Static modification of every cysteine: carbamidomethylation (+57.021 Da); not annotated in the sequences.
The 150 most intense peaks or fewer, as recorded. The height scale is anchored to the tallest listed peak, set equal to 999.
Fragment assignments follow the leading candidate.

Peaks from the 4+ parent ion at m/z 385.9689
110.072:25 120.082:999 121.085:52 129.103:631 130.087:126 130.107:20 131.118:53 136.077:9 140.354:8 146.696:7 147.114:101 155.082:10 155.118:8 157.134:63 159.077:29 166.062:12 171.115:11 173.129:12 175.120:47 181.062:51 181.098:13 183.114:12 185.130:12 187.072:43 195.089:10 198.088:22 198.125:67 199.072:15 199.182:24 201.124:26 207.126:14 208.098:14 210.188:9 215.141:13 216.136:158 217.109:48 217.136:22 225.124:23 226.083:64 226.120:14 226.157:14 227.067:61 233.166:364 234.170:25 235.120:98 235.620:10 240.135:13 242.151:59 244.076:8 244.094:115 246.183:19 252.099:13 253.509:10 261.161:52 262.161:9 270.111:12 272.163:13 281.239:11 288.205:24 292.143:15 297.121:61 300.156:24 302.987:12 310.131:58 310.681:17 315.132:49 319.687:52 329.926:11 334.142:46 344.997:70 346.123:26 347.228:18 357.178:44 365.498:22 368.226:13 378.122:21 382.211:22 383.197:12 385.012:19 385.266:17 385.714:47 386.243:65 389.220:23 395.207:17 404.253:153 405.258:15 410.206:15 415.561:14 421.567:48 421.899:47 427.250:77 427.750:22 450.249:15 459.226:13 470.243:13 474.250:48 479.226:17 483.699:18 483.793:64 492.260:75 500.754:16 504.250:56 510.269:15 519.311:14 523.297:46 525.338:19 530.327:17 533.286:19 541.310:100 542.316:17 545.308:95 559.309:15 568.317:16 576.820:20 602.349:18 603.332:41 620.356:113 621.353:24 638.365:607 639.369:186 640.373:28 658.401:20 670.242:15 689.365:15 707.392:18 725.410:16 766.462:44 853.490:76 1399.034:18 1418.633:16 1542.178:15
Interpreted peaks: y1 +K (147.11), y2 +V (246.18), y3 +T (347.23), y4 +G (404.25), y5 +H (541.31), y6 +P (638.37), y6++ (319.69), y7 +K (766.46), y8 +S (853.49), y8++ (427.25), y9++ +L (483.79), y10++ +A (519.31), y11++ +D (576.82), b2 +FL (261.16), b3 +Q (389.22), b4 +D (504.25), y1-H2O (129.10), y1-NH3 (130.09), y4-H2O (386.24), y5-H2O (523.30), y6-H2O (620.36), y6-H2O++ (310.68), y11-NH3++ (568.32), b13-NH3++ (689.37), a2 (233.17), internal AL-CO (157.13), internal GT (159.08), internal LS-CO (173.13), internal LS-H2O (183.11), internal AL (185.13), internal DA (187.07), internal HG (195.09), internal SK-H2O (198.13), internal LS (201.12), internal PH-CO (207.13), internal SK (216.14), internal KP (226.16), internal PH (235.12), internal LQ (242.15), internal QD (244.09), internal ALS (272.16), internal PHG (292.14), internal DAL (300.16), internal QDA (315.13), internal LQD (357.18), internal HGTV (395.21), internal SKPH (450.25), internal PHGTV (492.26), imm. H (110.07), imm. F (120.08), imm. F 13C (121.09), y1-H2O 13C (130.11), internal SK 13C (217.14), a2 13C (234.17), y4 13C (405.26), y8++ 13C (427.75), y5 13C (542.32), y6 13C (639.37), y6 13C2 (640.37)
ID: FLQDALSKPHGTVK
Reliability: near certain
Alternatives: none close
PTMs: none
Calculated mass: 1539.8409 Da
Mass error: +3.6 ppm
Organism: Homo sapiens
Precursor neutral mass: 1539.846 Da
Stretches of unproven order: F1-L2

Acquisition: The analysed material came from Homo sapiens. Precursors were fragmented using HCD.